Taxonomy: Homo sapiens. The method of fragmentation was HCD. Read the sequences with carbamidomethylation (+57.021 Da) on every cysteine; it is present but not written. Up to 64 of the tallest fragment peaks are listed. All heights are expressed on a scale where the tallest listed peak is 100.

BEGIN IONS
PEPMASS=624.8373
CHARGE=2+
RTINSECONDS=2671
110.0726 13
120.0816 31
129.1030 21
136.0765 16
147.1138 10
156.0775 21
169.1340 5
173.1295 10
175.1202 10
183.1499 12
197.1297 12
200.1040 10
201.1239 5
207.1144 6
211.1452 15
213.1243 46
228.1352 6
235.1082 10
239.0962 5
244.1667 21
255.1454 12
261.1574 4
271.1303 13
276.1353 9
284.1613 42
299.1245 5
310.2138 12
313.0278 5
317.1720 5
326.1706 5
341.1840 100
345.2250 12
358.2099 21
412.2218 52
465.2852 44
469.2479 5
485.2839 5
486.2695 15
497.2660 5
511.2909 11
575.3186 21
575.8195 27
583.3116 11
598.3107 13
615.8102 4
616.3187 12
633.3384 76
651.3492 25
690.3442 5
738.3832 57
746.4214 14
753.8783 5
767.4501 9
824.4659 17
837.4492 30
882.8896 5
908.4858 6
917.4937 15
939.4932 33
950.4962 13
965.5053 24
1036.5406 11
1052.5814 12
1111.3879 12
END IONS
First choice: [+42.0106]-AVAGAVSGEPLVH, confident, 99%
Modified residues: acetylation on the N-terminus
Calculated mass: 1247.6510 Da
Explained intensity: 58%
Bonds covered: 9 of 12
Source protein: Activating signal cointegrator 1 (TRIP4, Q15650)
Protein positions: 2-14
Fragment matches:
b4 341.1840
y6-H2O 633.3384
y7 738.3832
b5 412.2218
b2 213.1243
y4 465.2852
b3 284.1613
y8 837.4492
y6 651.3492
y10 965.5053
y1 156.0775
int PL 211.1452
b7 598.3107
imm(H) 110.0726
y2 255.1454
int PL-CO 183.1499
parent-NH3++ 616.3187
int PLV 310.2138
b6 511.2909
y11 1036.5406
int AGA 200.1040
int VAG 228.1352
y9 908.4858
y6-H2O++ 317.1720